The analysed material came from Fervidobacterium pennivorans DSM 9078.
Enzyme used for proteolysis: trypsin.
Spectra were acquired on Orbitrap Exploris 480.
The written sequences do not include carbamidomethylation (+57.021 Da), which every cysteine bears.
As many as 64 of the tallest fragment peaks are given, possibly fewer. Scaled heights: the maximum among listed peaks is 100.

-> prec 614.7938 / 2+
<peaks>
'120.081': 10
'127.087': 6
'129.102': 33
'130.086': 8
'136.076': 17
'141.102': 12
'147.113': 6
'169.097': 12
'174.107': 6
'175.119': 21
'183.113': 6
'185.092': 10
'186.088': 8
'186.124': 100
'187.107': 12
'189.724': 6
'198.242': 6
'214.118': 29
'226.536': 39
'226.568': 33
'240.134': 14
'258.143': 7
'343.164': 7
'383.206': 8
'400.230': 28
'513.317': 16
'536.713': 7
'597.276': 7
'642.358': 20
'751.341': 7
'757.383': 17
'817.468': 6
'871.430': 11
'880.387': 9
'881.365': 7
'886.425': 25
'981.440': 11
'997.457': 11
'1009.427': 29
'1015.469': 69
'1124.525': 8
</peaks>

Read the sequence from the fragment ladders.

The neutral mass of the precursor (m/z 614.7938, 2+) is 1227.573 Da.

Reading from the C-terminal end, the y series starts at water plus a proton (19.018):
y1 175.119: +156.101 = R
y3 400.230: +225.111 = perhaps P + Q (order unknown)
y4 513.317: +113.087 = L/I
y5 642.358: +129.041 = E
y6 757.383: +115.025 = D
y7 886.425: +129.042 = E
y8 1015.469: +129.044 = E
From: last y ion; to: whole peptide (MH+); difference: 213.11 = perhaps G + R, or N + V (order unknown)

Start at 1.007 (a proton) and follow the b series from the N-terminus:
b2 214.118: +213.111 = perhaps G + R, or N + V (order unknown)
b3 343.164: +129.046 = E

Result: <213.111>EEDEL<225.111>R, incomplete where a mass is shown. Read L as L or I.

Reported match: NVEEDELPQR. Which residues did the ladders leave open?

213.111 Da is NV, whose residues add up to 213.111.
225.111 Da is PQ, whose residues add up to 225.111.
Its calculated mass is 1227.573 Da, and the precursor gives 1227.573.

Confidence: secure
Fragment annotation: y1 (175.119); a2 (186.124); b2 (214.118); b3 (343.164); y3-NH3 (383.206); y3 (400.230); y4 (513.317); y5 (642.358); y6 (757.383); y7 (886.425); y8-H2O (997.457); y8 (1015.469)